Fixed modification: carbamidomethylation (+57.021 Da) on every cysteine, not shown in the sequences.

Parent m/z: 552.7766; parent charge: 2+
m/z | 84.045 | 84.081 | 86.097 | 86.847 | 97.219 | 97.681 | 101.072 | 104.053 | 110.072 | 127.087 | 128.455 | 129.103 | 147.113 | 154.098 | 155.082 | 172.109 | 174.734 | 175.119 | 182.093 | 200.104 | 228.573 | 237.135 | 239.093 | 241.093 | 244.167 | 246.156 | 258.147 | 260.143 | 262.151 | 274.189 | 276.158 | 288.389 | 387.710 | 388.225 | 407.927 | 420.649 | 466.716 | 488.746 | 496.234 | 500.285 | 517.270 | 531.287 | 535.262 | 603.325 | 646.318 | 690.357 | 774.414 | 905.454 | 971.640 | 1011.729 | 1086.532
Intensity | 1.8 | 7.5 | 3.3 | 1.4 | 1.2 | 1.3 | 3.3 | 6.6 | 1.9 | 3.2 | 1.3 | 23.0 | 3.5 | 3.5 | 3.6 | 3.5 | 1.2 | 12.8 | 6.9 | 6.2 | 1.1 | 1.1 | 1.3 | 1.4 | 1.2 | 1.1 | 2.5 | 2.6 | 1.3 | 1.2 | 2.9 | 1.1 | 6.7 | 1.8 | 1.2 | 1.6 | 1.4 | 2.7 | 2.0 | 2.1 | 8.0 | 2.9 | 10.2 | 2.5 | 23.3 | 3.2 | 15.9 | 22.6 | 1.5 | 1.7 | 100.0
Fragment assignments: 84.045 (immonium E-H2O); 84.081 (immonium K-NH3); 101.072 (a1); 104.053 (immonium M); 172.109 (a2); 175.119 (y1); 182.093 (b2-H2O); 200.104 (b2); 274.189 (y2); 387.710 (y6²⁺); 488.746 (y8²⁺); 517.270 (y4); 646.318 (y5); 774.414 (y6); 905.454 (y7)
Rank 1: QAMKEENVR
Confidence: secure
Modifications: none
Monoisotopic mass: 1103.5393 Da
Matched intensity: 39%
Backbone bonds with an ion: 7 of 8
Stretches of unproven order: E6-N7

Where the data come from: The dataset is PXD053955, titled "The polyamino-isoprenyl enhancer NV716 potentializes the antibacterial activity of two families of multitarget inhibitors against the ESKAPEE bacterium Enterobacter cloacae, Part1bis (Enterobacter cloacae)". Taxon: Enterobacter cloacae. Recorded for this sample: strain: ATCC 23355; material: cell lysate; extract: streptavidin enrichment of click-labelled proteins. Proteins were proteolysed with trypsin. Acquisition instrument: Q Exactive Plus. Fragments with a clear isotope pattern were recalculated as singly charged ions.